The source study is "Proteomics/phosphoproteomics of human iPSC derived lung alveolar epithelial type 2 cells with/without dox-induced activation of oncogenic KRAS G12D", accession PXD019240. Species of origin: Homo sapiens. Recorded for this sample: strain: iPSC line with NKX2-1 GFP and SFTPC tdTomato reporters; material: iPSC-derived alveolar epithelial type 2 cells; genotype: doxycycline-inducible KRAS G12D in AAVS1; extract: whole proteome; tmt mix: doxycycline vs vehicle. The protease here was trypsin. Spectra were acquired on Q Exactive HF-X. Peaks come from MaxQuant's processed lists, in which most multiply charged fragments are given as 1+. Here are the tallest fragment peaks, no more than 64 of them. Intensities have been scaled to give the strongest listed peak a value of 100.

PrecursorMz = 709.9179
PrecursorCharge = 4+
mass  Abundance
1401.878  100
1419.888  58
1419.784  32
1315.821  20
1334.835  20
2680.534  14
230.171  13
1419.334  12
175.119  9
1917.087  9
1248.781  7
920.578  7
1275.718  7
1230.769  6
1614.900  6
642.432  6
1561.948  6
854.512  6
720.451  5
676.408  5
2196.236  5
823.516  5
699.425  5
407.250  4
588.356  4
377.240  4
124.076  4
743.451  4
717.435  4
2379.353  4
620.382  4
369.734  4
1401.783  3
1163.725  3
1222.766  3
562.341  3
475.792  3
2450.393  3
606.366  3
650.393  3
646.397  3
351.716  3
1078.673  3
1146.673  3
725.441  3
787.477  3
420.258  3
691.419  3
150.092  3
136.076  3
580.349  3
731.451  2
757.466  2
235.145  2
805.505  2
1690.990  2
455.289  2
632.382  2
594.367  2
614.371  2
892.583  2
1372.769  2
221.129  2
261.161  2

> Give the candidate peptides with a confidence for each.
[+229.1629]-FWK[+229.1629]PEEPIEVIRPDIAALVR
ID confidence: 0.99
Not ruled out: -

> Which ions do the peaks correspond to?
[(175.119, "y1"), (230.171, "whole tag"), (377.240, "b1"), (642.432, "y6"), (676.408, "y12++"), (854.512, "y8"), (892.583, "a3"), (920.578, "b3"), (1146.673, "b5"), (1222.766, "y11"), (1275.718, "b6"), (1372.769, "b7"), (1561.948, "y14"), (1614.900, "b9"), (1690.990, "y15"), (1917.087, "y17"), (2379.353, "b16"), (2450.393, "b17")]

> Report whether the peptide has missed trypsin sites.
No.

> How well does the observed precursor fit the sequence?
From the calculated m/z, 709.9177, an error of +0.3 ppm follows.

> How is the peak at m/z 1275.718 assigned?
The peak at m/z 1275.718 is the ion b6, which here means the first 6 residues (FWKPEE), charge 1+.